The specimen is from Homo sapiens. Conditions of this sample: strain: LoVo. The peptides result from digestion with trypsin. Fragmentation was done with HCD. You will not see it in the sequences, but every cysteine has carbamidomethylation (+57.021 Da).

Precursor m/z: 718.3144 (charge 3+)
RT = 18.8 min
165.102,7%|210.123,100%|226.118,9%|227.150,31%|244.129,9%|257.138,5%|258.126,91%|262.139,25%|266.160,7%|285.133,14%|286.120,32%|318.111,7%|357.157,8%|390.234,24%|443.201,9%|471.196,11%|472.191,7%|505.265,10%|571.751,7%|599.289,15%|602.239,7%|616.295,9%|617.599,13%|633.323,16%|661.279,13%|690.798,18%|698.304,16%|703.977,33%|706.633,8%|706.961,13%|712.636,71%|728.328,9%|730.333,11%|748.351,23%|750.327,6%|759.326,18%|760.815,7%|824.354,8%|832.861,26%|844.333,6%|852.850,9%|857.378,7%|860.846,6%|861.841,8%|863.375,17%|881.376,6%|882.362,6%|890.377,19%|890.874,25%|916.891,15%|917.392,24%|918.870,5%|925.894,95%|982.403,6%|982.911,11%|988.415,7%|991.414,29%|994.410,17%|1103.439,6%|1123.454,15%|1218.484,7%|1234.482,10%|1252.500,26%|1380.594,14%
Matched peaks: y2 +DK at 262.139; y3 +K at 390.234; y4 +D at 505.265; y5 +Q at 633.323; y6 +D at 748.351; y7 +D at 863.375; y8 +M at 994.410; y9 +E at 1123.454; y10 +E at 1252.500; y11 +K at 1380.594; y11^2 at 690.798; y12^2 +H at 759.326; y13^2 +F at 832.861; y14^2 +D at 890.377; y15^2 +A at 925.894; y15^3 at 617.599; y16^2 +M at 991.414; y16^3 at 661.279; b12^2 at 760.815; b14^2 +QD at 882.362; y2-H2O at 244.129; y5-NH3 at 616.295; y6-H2O at 730.333; y10-H2O at 1234.482; y12-H2O^2 at 750.327; y13-NH3^2 at 824.354; y14-H2O^2 at 881.376; y15-H2O^2 at 916.891; y15-NH3^2 at 917.392; y16-H2O^2 at 982.403; y16-NH3^2 at 982.911; b2-H2O at 285.133; b2-NH3 at 286.120; b3-NH3 at 357.157; b4-H2O at 471.196; b4-NH3 at 472.191; b9-NH3^2 at 571.751; p-NH3^3 at 712.636; internal HK at 266.160; internal MAD at 318.111; y14^2 M+1 at 890.874
Top hit: (+43.01)-KMADFHKEEMDDQDKDK (confidence 0.99)
Modified residues: carbamylation on the N-terminus
Protein: Thyroid hormone receptor-associated protein 3 (THRAP3, Q9Y2W1)
Protein positions: 421-437
Taxon: Homo sapiens